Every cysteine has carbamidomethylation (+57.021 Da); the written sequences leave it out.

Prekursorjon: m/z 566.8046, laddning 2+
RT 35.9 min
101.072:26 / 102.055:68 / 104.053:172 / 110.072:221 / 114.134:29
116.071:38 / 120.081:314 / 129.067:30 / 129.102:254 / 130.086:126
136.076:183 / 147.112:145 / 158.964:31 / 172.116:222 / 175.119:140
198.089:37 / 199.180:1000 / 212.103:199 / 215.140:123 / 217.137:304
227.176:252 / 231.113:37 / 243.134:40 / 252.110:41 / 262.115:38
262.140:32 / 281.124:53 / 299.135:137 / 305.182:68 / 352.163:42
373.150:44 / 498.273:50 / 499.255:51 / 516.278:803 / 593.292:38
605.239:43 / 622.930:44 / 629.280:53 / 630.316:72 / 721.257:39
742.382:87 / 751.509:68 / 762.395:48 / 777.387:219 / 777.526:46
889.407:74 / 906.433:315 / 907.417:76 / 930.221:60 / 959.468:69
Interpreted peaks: 102.055 = immonium E, 120.081 = immonium F, 129.102 = y1-H2O, 130.086 = y1-NH3, 147.112 = y1, 199.180 = a2, 212.103 = internal NP, 215.140 = internal IE-CO, 227.176 = b2, 243.134 = internal IE, 281.124 = internal PNS-H2O, 299.135 = internal PNS, 305.182 = y3, 498.273 = y5-H2O, 499.255 = y5-NH3, 516.278 = y5, 630.316 = y6, 777.387 = y7, 889.407 = y8-NH3, 906.433 = y8
Proposed peptides:
  LIEFNPNSAK [firm, 99%]
PTMs: none | Molecular formula: C51H81N13O16 | Precursor error: +2.0 ppm | Intensity explained: 65% | Backbone bonds with an ion: 6 of 9 | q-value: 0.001 | Residues the ladder does not order: P6-N7, S8-A9

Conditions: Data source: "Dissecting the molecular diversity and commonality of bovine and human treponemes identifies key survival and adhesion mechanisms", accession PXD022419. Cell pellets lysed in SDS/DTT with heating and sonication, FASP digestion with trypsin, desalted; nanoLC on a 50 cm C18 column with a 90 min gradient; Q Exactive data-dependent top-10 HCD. Experimental condition: organism: Treponema pedis; material: cell pellet. The protein sample was treated with trypsin for digestion. Mass spectrometer used: Q Exactive.